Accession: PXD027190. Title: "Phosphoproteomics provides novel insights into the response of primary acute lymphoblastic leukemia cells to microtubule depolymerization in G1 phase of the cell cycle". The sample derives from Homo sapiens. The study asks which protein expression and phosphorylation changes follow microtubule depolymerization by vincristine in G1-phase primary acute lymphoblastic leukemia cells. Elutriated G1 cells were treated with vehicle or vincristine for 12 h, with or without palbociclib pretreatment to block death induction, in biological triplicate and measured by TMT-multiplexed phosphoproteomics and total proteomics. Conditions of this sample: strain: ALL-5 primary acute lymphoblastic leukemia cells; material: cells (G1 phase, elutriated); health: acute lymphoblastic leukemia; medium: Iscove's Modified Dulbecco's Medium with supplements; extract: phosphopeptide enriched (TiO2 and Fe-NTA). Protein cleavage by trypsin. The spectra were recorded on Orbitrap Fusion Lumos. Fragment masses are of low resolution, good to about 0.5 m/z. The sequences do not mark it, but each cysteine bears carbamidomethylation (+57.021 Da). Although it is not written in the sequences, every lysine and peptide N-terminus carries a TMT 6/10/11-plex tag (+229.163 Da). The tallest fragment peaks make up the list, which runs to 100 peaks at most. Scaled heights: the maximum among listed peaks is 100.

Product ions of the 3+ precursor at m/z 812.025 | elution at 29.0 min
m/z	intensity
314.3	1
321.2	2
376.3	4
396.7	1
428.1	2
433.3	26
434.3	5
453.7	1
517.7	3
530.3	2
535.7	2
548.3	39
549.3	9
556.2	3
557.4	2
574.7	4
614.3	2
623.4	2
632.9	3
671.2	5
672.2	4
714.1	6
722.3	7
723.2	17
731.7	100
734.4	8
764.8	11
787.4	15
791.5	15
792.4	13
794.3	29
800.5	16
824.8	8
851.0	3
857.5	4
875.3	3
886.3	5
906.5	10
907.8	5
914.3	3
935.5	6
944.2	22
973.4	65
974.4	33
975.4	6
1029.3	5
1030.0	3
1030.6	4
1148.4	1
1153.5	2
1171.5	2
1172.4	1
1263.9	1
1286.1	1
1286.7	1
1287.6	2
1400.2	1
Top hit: SS[Phospho]TSDWPTDNQDGWDGK, toss-up / SSTS[Phospho]DWPTDNQDGWDGK, long shot / S[Phospho]STSDWPTDNQDGWDGK, long shot / SST[Phospho]SDWPTDNQDGWDGK, long shot
The site of the modification is ambiguous.
From protein: Histone acetyltransferase KAT6A (KAT6A, Q92794); Residues: 447-463; Protein's organism: Homo sapiens
Annotated peaks (best match):
mz,ion
376.3,y1
433.3,y2
434.3,y2+i
517.7,y7(2+)
530.3,y3-H2O
548.3,y3
549.3,y3+i
574.7,y8(2+)
623.4,y9-H2O(2+)
731.7,y11(2+)
734.4,y4
764.8,b11(2+)
787.4,b5
791.5,y5
851.0,b13(2+)
875.3,b6-H3PO4
906.5,y6
944.2,b14(2+)
973.4,b6
974.4,b6+i
1030.0,b16(2+)
1153.5,b8-H2O
1171.5,b8
1172.4,b8+i